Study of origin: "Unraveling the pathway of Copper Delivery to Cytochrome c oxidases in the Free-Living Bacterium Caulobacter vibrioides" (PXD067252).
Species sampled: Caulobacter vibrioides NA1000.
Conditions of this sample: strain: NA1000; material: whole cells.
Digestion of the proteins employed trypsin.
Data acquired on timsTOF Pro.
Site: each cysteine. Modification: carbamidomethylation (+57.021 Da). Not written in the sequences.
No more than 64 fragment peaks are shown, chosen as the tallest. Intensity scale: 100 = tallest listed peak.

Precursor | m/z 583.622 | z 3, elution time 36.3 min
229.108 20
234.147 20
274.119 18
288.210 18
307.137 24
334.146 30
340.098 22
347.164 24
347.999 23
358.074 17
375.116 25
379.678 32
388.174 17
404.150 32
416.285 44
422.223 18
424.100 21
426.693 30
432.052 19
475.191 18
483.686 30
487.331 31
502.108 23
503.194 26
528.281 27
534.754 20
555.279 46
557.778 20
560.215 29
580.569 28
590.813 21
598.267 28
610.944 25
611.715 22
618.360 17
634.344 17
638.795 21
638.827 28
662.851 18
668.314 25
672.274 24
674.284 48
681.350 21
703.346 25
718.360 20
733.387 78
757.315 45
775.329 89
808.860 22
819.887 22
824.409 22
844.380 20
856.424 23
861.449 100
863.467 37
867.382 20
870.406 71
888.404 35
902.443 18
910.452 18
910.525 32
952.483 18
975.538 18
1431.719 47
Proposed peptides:
  DGKPM[+15.9949]ETIQDMAGLVK - 0.90
Theoretical neutral mass: 1747.8485 Da
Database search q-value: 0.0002
Species: Caulobacter vibrioides
Measured neutral mass: 1747.844 Da
Marked peaks: 388.174: b7 2+; 416.285: y4; 422.223: y8-H2O 2+; 487.331: y5; 618.360: y6; 674.284: b6; 733.387: y7; 757.315: b7-H2O; 775.329: b7; 824.409: b8-CH4SO; 861.449: y8; 870.406: b8-H2O; 888.404: b8